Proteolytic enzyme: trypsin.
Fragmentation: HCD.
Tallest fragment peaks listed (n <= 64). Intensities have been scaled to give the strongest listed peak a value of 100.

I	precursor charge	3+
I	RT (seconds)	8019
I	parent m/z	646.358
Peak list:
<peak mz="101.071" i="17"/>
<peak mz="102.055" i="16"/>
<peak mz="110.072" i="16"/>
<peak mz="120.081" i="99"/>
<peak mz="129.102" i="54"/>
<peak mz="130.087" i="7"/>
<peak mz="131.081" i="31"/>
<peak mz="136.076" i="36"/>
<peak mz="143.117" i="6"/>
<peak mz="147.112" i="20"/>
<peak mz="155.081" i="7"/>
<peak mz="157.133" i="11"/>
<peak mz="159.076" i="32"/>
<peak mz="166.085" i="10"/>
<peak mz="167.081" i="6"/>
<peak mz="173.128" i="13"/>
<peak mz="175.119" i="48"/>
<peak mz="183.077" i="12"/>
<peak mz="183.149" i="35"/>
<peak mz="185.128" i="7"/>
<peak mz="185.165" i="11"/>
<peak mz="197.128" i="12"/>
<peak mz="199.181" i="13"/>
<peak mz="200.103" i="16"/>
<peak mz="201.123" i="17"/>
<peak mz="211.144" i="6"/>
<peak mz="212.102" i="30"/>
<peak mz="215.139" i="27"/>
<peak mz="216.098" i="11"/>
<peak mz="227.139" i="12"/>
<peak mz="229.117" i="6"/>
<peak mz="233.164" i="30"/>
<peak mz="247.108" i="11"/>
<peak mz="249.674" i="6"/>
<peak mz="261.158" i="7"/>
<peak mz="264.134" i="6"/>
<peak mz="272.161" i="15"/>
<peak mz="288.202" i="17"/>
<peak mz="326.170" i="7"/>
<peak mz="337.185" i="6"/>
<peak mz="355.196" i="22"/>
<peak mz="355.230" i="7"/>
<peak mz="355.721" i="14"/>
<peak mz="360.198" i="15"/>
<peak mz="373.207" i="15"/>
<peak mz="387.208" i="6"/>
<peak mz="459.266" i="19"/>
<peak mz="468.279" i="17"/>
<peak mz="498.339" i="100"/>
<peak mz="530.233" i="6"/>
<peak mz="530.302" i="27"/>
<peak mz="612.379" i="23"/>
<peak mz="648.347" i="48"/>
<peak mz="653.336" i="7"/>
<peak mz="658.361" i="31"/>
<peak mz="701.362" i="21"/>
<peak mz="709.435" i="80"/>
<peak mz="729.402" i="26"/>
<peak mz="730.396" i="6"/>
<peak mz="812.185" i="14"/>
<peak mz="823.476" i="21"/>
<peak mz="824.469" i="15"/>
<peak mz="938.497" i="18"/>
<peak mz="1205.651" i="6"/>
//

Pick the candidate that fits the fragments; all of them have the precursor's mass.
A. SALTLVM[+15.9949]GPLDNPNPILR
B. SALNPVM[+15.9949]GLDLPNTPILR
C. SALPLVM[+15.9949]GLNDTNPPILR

SALTLVM[+15.9949]GPLDNPNPILR, labeled A. The number of matched b and y ions is 12 for A, 6 for B and 7 for C.

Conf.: very strong, 99%
Annotation: [(131.081, "a2"), (159.076, "b2"), (175.119, "y1"), (249.674, "y4++"), (272.161, "b3"), (288.202, "y2"), (326.170, "internal PLD"), (355.196, "b4-H2O"), (373.207, "b4"), (468.279, "b5-H2O"), (498.339, "y4"), (612.379, "y5"), (709.435, "y6"), (823.476, "y7"), (938.497, "y8"), (1205.651, "y11")]